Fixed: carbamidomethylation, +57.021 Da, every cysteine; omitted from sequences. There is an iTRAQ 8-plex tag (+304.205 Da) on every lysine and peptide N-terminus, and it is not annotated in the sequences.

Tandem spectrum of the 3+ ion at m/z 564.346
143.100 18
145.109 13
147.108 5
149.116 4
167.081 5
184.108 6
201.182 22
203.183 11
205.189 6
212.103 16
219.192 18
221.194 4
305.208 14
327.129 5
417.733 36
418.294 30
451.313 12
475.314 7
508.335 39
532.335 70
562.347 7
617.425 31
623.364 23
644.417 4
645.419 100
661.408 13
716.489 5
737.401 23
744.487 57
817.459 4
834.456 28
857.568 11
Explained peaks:
184.108 → internal PN-28
212.103 → internal PN
305.208 → cleaved tag
327.129 → internal PND
417.733 → y5(2+)
418.294 → b1
451.313 → y1
475.314 → b2
508.335 → y2
532.335 → b3
617.425 → a4
623.364 → y3
645.419 → b4
716.489 → a5
737.401 → y4
744.487 → b5
834.456 → y5
857.568 → b6
First choice: LGGIVLPNDGK [near certain, 99%]
Modified residues: only the fixed ones
Chemical formula: C62[13C]14H131N19[15N]2O21
Monoisotopic mass: 1690.0239 Da
Matched intensity: 79%
Cleavages seen: 10 of 10
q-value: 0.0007
Observed mass: 1690.016 Da
Order taken from the database: none

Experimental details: Proteolytic enzyme: trypsin. Source instrument: Q Exactive.